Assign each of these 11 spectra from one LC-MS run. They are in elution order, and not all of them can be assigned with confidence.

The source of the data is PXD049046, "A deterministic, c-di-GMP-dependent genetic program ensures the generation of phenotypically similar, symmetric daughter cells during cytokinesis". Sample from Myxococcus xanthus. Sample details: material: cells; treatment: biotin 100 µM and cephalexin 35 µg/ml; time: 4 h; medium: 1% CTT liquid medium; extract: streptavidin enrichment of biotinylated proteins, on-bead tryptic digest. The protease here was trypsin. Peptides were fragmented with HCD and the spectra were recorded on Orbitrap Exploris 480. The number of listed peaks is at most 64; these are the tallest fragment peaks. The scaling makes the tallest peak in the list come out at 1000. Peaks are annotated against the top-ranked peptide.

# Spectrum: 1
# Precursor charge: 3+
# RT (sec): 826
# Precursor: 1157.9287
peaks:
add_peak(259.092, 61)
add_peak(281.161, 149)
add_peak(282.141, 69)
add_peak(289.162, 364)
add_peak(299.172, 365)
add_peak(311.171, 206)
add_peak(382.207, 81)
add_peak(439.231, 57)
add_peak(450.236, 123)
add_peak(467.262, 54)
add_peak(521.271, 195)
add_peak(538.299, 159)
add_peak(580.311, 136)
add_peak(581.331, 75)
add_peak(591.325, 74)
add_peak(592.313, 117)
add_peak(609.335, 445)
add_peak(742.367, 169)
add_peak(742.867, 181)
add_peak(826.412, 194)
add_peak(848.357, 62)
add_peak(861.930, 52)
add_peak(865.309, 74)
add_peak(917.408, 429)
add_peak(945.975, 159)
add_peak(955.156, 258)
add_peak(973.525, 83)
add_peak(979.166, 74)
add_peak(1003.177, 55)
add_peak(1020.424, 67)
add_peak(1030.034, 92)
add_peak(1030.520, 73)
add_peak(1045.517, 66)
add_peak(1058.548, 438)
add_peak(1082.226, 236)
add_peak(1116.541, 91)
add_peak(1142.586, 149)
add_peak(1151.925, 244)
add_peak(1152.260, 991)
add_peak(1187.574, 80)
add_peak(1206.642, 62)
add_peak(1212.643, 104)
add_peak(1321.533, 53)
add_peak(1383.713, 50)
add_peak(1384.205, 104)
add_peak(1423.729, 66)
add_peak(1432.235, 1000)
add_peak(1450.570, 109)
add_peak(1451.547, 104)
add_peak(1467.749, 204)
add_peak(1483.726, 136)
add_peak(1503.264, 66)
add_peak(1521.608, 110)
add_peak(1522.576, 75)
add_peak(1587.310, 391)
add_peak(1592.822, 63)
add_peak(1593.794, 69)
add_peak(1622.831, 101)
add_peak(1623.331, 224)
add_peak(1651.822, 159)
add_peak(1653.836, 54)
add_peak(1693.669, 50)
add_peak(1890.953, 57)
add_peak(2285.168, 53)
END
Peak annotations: 289.162 = y2 | 917.408 = y10 | 1116.541 = y12 | 1187.574 = y13 | 1483.726 = y16 | 742.367 = y16 2+ | 1651.822 = y18 | 826.412 = y18 2+ | 861.930 = y19 2+ | 1890.953 = y21 | 945.975 = y21 2+ | 1142.586 = y25 2+ | 1383.713 = y29 2+ | 1432.235 = y30 2+ | 1467.749 = y31 2+ | 1503.264 = y32 2+ | 1587.310 = y34 2+ | 1058.548 = y34 3+ | 1622.831 = y35 2+ | 1082.226 = y35 3+ | 299.172 = b3 | 467.262 = b5 | 538.299 = b6 | 609.335 = b7 | 281.161 = b3-H2O | 450.236 = b5-NH3 | 521.271 = b6-NH3 | 591.325 = b7-H2O | 592.313 = b7-NH3 | 1151.925 = precursor-H2O 3+ | 1152.260 = precursor-NH3 3+ | 311.171 = internal APAA | 439.231 = internal PQAAA | 580.311 = internal PPEQK | 742.867 = y16 2+ M+1 | 1384.205 = y29 2+ M+1 | 1623.331 = y35 2+ M+1
Ranked matches:
1) QVAPAAAPPEQKPQPAPAAPAPQAAAKPASSGGGDNR [firm]
Mass error: -0.3 ppm | Share of listed intensity explained: 79% | Source protein: Acetyltransferase component of pyruvate dehydrogenase complex (pdhC, Q1D8Y6) | Neutral mass: 3470.764 Da

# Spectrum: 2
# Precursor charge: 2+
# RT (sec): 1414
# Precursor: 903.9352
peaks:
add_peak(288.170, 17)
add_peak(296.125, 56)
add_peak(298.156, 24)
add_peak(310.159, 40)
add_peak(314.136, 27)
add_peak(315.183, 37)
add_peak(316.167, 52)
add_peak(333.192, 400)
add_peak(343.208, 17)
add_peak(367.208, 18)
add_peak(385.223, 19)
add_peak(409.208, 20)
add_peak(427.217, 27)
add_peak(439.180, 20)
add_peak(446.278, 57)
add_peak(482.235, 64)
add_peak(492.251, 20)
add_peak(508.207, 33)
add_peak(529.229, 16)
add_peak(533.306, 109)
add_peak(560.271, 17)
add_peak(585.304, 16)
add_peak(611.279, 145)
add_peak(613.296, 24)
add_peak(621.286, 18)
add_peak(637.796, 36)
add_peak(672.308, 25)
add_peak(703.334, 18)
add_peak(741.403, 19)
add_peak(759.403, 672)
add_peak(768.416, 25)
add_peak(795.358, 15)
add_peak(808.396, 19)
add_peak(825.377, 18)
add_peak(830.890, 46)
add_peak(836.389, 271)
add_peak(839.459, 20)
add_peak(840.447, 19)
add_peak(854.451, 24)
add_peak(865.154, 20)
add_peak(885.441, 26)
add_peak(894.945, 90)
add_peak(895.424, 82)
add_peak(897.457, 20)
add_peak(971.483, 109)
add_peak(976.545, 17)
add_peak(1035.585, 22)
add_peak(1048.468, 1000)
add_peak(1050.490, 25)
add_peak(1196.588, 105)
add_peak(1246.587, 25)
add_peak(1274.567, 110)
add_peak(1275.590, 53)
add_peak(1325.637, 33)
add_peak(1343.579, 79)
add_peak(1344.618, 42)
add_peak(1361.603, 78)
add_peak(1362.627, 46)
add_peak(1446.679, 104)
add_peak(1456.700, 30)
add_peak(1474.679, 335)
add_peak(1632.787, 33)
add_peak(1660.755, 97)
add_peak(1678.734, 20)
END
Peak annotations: 333.192 = y2 | 446.278 = y3 | 533.306 = y4 | 759.403 = y6 | 971.483 = y8 | 1196.588 = y10 | 1325.637 = y11 | 367.208 = b3 | 482.235 = b4 | 611.279 = b5 | 836.389 = b7 | 1048.468 = b9 | 1274.567 = b11 | 1361.603 = b12 | 1474.679 = b13 | 1660.755 = b14 | 830.890 = b14 2+ | 315.183 = y2-H2O | 316.167 = y2-NH3 | 1343.579 = b12-H2O | 808.396 = a7 | 1446.679 = a13 | 895.424 = precursor-NH3 2+ | 296.125 = internal PES-H2O | 314.136 = internal PES | 427.217 = internal PESI | 439.180 = internal PDPE | 613.296 = internal PESIW
Ranked matches:
1) [Gln->pyro-Glu]-QVRDEPQPDPESIWK [firm]
Mass error: -1.4 ppm | Share of listed intensity explained: 82% | Neutral mass: 1805.856 Da

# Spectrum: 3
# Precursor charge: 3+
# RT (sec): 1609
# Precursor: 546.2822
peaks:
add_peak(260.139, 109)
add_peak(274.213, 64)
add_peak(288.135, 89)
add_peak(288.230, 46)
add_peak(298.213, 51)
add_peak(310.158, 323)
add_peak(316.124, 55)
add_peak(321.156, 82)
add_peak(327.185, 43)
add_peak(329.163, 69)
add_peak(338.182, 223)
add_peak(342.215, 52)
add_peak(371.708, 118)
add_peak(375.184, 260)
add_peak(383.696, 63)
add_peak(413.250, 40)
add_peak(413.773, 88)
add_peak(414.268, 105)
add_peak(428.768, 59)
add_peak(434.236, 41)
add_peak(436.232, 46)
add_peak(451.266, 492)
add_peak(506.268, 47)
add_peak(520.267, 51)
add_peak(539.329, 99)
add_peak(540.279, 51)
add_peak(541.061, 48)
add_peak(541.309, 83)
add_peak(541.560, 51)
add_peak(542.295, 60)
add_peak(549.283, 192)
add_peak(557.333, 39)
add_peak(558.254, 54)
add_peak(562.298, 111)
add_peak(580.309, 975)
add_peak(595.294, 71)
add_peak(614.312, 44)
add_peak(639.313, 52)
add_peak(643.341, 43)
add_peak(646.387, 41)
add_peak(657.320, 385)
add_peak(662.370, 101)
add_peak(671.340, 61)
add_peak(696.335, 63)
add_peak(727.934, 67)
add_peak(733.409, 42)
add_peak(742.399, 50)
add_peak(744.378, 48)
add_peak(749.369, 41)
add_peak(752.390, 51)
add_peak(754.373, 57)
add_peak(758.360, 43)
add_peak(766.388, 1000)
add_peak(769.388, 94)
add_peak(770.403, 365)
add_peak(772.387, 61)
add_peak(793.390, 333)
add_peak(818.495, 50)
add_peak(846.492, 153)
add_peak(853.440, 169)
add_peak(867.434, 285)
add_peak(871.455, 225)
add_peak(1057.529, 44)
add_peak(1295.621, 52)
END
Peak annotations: 338.182 = y2 | 451.266 = y3 | 580.309 = y4 | 766.388 = y5 | 383.696 = y5 2+ | 867.434 = y6 | 1295.621 = y10 | 769.388 = y13 2+ | 342.215 = b4 | 413.250 = b5 | 542.295 = b6 | 657.320 = b7 | 329.163 = b7 2+ | 770.403 = b8 | 871.455 = b9 | 436.232 = b9 2+ | 1057.529 = b10 | 321.156 = y2-NH3 | 434.236 = y3-NH3 | 562.298 = y4-H2O | 749.369 = y5-NH3 | 375.184 = y5-NH3 2+ | 639.313 = b7-H2O | 752.390 = b8-H2O | 853.440 = b9-H2O | 520.267 = b10-H2O 2+ | 540.279 = precursor-H2O 3+ | 260.139 = internal TW-CO | 288.135 = internal TW
Ranked matches:
1) VGGKAEDLTWELYR [firm]
Mass error: -0.5 ppm | Share of listed intensity explained: 66% | Source protein: Phosphomethylpyrimidine synthase (thiC, Q1D4L3) | Neutral mass: 1635.825 Da

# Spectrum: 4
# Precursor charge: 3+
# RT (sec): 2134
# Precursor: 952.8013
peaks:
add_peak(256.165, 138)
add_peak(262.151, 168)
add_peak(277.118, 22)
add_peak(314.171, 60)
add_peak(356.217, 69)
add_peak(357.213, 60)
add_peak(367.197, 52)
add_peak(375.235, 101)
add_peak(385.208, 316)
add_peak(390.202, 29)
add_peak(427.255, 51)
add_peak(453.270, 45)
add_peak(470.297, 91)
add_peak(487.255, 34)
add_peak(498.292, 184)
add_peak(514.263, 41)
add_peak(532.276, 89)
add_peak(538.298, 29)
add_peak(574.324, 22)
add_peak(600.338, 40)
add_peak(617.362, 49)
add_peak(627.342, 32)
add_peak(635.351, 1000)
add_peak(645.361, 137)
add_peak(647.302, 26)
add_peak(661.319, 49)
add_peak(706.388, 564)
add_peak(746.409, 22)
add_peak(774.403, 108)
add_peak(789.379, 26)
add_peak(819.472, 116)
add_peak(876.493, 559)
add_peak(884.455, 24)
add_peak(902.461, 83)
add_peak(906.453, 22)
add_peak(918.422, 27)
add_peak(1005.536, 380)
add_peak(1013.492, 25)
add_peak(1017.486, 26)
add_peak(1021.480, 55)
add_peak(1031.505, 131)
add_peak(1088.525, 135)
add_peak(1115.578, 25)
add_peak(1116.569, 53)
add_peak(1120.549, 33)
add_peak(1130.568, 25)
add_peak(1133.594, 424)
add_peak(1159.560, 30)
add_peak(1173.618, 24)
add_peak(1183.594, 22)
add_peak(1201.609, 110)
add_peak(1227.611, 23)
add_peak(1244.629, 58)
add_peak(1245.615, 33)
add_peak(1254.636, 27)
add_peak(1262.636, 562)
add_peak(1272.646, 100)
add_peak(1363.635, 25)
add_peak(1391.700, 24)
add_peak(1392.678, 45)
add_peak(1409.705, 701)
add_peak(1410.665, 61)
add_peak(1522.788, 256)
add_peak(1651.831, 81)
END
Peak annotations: 906.453 = y8 | 1021.480 = y9 | 1120.549 = y10 | 1363.635 = y12
Ranked matches:
1) LIQAQSTAAM[Oxidation]LTTFNEVDMGEVMALR [tentative]
Neutral mass: 2855.382 Da

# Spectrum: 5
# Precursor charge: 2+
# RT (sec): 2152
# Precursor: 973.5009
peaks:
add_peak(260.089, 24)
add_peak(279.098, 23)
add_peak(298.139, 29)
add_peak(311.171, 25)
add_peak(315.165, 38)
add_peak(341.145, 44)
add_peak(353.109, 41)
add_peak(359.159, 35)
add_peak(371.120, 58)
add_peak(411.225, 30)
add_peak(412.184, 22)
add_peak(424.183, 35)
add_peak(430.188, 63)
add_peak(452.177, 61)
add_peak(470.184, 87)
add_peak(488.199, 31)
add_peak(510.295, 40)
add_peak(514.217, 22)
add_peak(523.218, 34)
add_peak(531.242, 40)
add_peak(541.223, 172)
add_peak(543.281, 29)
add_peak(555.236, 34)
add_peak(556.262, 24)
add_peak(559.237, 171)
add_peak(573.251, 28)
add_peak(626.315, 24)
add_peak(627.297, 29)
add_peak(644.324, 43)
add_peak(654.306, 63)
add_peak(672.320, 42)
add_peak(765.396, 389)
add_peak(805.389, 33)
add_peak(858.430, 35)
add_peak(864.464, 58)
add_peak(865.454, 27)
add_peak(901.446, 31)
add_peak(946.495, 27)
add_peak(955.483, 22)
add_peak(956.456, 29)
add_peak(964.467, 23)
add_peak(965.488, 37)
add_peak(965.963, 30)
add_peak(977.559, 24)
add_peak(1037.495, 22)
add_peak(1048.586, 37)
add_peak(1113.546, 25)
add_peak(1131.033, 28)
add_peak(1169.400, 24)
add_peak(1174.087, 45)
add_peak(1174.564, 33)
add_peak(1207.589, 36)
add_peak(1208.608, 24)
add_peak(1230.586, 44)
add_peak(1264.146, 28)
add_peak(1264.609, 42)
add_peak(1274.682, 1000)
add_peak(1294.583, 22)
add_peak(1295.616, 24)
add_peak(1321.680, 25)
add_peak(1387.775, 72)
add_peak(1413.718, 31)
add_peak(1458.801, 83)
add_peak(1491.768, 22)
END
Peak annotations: 765.396 = y7 | 864.464 = y8 | 1048.586 = y10 | 1274.682 = y12 | 1387.775 = y13 | 1458.801 = y14 | 488.199 = b5 | 559.237 = b6 | 672.320 = b7 | 371.120 = b4-H2O | 470.184 = b5-H2O | 541.223 = b6-H2O | 654.306 = b7-H2O | 531.242 = a6 | 644.324 = a7 | 260.089 = internal DGS | 298.139 = internal PEA | 315.165 = internal GSVA | 359.159 = internal DGSV | 411.225 = internal AIPE | 510.295 = internal PEALV
Ranked matches:
1) EDGSVAIPEALVPYMGGLK [good]
Mass error: +0.3 ppm | Share of listed intensity explained: 66% | Source protein: Serine--tRNA ligase (serS, Q1DAZ4) | Neutral mass: 1944.987 Da

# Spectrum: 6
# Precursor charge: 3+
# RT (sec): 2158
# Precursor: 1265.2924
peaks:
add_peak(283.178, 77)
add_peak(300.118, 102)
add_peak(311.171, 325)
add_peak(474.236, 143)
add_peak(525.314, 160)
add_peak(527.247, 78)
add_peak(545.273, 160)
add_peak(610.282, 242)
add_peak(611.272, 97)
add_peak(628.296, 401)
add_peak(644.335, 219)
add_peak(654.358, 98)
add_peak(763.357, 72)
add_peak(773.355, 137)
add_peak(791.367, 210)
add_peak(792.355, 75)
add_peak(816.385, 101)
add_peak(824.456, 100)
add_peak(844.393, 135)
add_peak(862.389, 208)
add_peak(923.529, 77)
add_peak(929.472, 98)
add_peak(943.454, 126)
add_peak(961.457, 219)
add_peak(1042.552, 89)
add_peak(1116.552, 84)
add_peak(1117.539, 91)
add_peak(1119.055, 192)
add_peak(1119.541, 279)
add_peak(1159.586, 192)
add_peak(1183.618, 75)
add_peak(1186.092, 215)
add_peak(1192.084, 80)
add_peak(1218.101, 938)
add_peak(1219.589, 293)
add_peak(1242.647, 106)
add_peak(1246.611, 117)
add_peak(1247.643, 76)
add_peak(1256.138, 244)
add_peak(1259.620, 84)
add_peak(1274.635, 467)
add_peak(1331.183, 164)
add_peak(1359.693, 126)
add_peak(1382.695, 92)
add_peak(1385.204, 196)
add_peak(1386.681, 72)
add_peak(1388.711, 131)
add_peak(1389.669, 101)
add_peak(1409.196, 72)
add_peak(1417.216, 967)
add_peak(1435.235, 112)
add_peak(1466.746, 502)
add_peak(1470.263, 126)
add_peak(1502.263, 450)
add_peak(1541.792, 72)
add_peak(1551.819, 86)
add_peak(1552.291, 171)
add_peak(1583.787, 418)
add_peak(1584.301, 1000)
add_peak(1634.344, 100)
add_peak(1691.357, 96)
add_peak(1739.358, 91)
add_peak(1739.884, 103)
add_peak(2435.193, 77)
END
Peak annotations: 525.314 = y5 | 654.358 = y6 | 824.456 = y8 | 923.529 = y9 | 1382.695 = y13 | 1119.055 = y21 2+ | 2435.193 = y23 | 1218.101 = y23 2+ | 1274.635 = y24 2+ | 1331.183 = y25 2+ | 1388.711 = y26 2+ | 1417.216 = y27 2+ | 1466.746 = y28 2+ | 1502.263 = y29 2+ | 1583.787 = y30 2+ | 1159.586 = y33 3+ | 628.296 = b6 | 791.367 = b7 | 862.389 = b8 | 961.457 = b9 | 1246.611 = b12 | 1359.693 = b13 | 1242.647 = y24-CH4SO 2+ | 1385.204 = y27-CH4SO 2+ | 1470.263 = y29-CH4SO 2+ | 300.118 = b3-H2O | 610.282 = b6-H2O | 611.272 = b6-NH3 | 773.355 = b7-H2O | 844.393 = b8-H2O | 943.454 = b9-H2O | 1259.620 = precursor-NH3 3+ | 311.171 = internal PNV | 474.236 = internal PNVY | 545.273 = internal PNVYA | 1584.301 = y30 2+ M+1
Ranked matches:
1) TSEPNVYAVGDIIPTPMLAHM[Oxidation]ASAEC[Carbamidomethyl]VVAVEHIAGK [tentative]
2) TSEPNVYAVGDIIPTPM[Oxidation]LAHMASAEC[Carbamidomethyl]VVAVEHIAGK [tentative]
Same sequence; the site is what is uncertain.
Neutral mass: 3792.855 Da

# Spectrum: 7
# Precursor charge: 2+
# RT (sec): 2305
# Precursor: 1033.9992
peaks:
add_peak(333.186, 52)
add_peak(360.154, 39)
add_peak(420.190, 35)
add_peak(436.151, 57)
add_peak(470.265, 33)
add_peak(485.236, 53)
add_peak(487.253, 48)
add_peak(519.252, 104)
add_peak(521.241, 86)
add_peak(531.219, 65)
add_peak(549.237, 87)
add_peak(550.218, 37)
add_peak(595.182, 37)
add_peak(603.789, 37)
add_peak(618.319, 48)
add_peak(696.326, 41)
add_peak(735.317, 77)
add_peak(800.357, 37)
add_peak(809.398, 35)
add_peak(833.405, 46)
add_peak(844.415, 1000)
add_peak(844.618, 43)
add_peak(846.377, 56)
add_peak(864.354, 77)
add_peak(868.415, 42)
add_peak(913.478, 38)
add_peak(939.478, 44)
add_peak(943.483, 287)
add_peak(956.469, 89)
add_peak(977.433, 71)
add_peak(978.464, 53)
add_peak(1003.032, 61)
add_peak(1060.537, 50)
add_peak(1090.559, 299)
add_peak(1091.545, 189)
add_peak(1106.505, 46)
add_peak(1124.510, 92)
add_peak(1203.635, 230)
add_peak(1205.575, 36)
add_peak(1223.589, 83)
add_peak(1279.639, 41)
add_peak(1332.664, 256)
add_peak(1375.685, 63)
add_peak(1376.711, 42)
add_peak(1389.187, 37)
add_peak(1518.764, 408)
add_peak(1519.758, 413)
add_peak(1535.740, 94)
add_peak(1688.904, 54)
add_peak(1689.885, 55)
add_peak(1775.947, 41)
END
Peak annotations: 333.186 = y3 | 519.252 = y5 | 618.319 = y6 | 844.415 = y8 | 943.483 = y9 | 1090.559 = y10 | 1203.635 = y11 | 1332.664 = y12 | 1518.764 = y13 | 436.151 = b5 | 549.237 = b6 | 735.317 = b7 | 864.354 = b8 | 977.433 = b9 | 1124.510 = b10 | 1223.589 = b11 | 485.236 = b6-CH4SO | 531.219 = b6-H2O | 800.357 = b8-CH4SO | 1106.505 = b10-H2O | 1205.575 = b11-H2O | 521.241 = a6 | 1519.758 = y13 M+1
Ranked matches:
1) M[Oxidation]GSSGIWELFVPEVGEGTR [firm]
Mass error: +2.9 ppm | Share of listed intensity explained: 73% | Source protein: 1,4-alpha-glucan branching enzyme GlgB (glgB, Q1D654) | Neutral mass: 2065.984 Da

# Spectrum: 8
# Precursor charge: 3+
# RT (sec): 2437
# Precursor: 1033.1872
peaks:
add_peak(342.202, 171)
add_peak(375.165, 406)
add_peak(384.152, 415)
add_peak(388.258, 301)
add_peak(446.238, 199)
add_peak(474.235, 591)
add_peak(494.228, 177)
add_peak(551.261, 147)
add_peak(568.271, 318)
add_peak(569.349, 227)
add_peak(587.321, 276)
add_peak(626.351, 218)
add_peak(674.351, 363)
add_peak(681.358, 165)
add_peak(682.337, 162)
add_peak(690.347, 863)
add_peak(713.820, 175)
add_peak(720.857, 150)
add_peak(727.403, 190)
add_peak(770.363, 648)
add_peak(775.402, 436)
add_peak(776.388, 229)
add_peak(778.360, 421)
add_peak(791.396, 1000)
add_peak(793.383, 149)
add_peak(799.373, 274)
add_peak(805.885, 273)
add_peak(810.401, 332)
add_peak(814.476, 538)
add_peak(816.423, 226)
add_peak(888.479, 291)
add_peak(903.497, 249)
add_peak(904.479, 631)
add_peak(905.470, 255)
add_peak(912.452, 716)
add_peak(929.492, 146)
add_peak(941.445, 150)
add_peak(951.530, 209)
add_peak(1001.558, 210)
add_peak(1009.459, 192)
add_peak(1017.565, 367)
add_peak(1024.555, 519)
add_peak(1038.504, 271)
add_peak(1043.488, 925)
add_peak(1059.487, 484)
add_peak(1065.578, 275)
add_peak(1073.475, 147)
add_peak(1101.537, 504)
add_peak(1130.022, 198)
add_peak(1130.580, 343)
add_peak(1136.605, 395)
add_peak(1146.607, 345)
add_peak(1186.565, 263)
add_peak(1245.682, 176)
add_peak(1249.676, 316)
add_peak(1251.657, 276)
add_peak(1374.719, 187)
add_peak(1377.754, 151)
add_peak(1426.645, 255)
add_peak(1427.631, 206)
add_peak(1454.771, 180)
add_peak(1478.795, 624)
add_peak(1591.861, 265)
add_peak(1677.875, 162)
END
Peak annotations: 494.228 = y4 | 690.347 = y6 | 791.396 = y7 | 904.479 = y8 | 1017.565 = y9 | 1146.607 = y10 | 1245.682 = y11 | 1374.719 = y12 | 682.337 = b6 | 912.452 = b8 | 1043.488 = b9 | 1426.645 = b13 | 626.351 = y6-CH4SO | 727.403 = y7-CH4SO | 342.202 = internal IEV | 384.152 = internal PGDN | 568.271 = internal PGDNIA
Ranked matches:
1) LPENVEMVMPGDNIAIEVELITPVAM[Oxidation]EK [good]
Mass error: -1.1 ppm | Share of listed intensity explained: 34% | Neutral mass: 3096.540 Da

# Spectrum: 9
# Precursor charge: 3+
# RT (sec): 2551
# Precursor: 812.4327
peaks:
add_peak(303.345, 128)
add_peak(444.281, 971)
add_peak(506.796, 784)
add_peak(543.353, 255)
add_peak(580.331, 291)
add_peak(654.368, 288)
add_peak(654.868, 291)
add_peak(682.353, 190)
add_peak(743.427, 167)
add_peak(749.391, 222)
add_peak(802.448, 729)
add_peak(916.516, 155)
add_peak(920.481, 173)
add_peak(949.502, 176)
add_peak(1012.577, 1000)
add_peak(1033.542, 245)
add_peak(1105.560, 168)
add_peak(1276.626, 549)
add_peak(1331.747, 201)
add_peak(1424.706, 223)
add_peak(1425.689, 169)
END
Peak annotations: 444.281 = y4 | 543.353 = y5 | 802.448 = y7 | 1012.577 = y9 | 506.796 = y9 2+ | 580.331 = y10 2+ | 749.391 = b7 | 1033.542 = b11 | 1276.626 = b14
Ranked matches:
1) GVGFFQIGGGIAGDFPIC[Carbamidomethyl]VVPSIK [good]
Mass error: +1.8 ppm | Share of listed intensity explained: 68% | Neutral mass: 2434.276 Da

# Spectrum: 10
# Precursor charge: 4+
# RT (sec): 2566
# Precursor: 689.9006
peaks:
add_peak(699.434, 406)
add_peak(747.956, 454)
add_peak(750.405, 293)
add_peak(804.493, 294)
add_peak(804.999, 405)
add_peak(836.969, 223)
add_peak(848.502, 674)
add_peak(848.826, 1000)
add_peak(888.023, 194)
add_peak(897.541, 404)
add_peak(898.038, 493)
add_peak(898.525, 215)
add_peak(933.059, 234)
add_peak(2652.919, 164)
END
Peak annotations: 699.434 = y7 | 747.956 = y15 2+ | 804.493 = y16 2+ | 897.541 = y17 2+ | 933.059 = y18 2+ | 848.502 = y25 3+ | 804.999 = y16 2+ M+1 | 898.038 = y17 2+ M+1
Ranked matches:
1) NVPPAQTALAWLLSRPAVTAPIIGATK [tentative]
Neutral mass: 2755.573 Da

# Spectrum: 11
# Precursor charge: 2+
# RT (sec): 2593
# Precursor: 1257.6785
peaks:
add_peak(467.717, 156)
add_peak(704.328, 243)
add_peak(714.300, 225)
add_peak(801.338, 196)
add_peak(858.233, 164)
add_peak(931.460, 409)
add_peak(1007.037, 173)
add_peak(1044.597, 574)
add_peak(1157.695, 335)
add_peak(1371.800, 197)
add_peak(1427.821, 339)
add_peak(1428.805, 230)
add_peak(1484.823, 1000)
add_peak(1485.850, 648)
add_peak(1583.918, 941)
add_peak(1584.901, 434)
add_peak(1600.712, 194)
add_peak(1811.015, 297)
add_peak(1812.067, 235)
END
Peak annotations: 1044.597 = y10 | 1157.695 = y11 | 1427.821 = y15 | 1484.823 = y16 | 1583.918 = y17 | 1811.015 = y19 | 704.328 = b7 | 931.460 = b9 | 801.338 = b8-NH3
Ranked matches:
1) GSMSEIVNIVGGGGVLPLITSEVASK [tentative]
Neutral mass: 2513.342 Da